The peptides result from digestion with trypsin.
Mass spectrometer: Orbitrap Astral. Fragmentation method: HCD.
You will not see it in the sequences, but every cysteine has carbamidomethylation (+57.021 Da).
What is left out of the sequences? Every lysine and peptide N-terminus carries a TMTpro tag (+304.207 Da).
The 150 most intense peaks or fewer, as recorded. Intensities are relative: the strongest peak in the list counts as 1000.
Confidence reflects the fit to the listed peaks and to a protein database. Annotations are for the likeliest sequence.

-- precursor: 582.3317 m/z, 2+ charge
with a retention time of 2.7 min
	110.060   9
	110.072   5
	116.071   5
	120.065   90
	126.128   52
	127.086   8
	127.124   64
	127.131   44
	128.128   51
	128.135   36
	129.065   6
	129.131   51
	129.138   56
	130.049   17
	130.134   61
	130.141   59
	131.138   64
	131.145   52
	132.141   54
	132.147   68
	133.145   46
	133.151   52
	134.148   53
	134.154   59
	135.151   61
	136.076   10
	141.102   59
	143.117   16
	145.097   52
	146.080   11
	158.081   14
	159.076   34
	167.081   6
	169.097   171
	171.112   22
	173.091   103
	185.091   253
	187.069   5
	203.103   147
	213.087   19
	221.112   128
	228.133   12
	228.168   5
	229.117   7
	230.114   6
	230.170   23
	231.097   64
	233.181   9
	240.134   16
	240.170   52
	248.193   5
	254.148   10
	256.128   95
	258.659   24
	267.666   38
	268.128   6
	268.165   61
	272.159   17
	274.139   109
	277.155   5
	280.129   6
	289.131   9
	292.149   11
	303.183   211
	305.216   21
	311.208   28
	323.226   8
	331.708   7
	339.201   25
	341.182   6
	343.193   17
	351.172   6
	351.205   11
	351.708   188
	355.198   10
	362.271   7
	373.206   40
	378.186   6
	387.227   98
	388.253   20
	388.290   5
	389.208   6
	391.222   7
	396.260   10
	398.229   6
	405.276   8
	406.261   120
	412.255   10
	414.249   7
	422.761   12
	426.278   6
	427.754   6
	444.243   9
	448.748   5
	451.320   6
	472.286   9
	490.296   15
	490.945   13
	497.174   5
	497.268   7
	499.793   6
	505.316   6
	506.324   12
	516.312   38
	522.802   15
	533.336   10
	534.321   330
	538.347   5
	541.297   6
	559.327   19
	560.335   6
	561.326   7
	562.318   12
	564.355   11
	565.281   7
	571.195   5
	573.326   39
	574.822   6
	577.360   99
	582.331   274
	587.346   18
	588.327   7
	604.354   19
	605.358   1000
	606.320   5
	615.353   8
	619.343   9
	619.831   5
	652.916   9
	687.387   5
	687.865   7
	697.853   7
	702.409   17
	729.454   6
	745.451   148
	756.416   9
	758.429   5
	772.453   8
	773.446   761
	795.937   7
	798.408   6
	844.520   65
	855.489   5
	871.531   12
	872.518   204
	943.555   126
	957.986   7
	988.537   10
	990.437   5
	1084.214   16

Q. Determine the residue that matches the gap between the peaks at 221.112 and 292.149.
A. Peak-to-peak difference 71.037; matches alanine (A), residue mass 71.037.

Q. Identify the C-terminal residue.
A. Threonine, i.e. T.

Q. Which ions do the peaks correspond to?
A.
120.065: y1 +T
221.112: y2 +T
292.149: y3 +A
391.222: y4 +V
406.261: b1 +T
534.321: b2 +Q
605.358: b3 +A
702.409: b4 +P
773.446: b5 +A
872.518: b6 +V
943.555: b7 +A
203.103: y2-H2O
274.139: y3-H2O
373.206: y4-H2O
444.243: y5-H2O
541.297: y6-H2O
516.312: b2-H2O
587.346: b3-H2O
588.327: b3-NH3
756.416: b5-NH3
855.489: b6-NH3
506.324: a2
577.360: a3
745.451: a5
844.520: a6
573.326: precursor-H2O²⁺
582.331: precursor²⁺
141.102: internal AP-CO
143.117: internal AV-CO
145.097: internal AT-CO
169.097: internal AP
171.112: internal AV
173.091: internal AT
240.134: internal APA
254.148: internal VAT-H2O
268.165: internal PAV
272.159: internal VAT
339.201: internal APAV
305.216: cleaved tag
126.128: reporter
127.124: reporter
127.131: reporter
128.128: reporter
128.135: reporter
129.131: reporter
129.138: reporter
130.134: reporter
130.141: reporter
131.138: reporter
131.145: reporter
132.141: reporter
132.147: reporter
133.145: reporter
133.151: reporter
134.148: reporter
134.154: reporter
135.151: reporter

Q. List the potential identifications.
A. TQAPAVATT
ID confidence: firm

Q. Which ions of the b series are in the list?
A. b1, b2, b3, b4, b5, b6 and b7.

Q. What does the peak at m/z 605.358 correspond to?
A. At m/z 605.358: b3, corresponding to the first 3 residues (TQA), charge 1+.

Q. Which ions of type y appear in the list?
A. y1, y2, y3 and y4.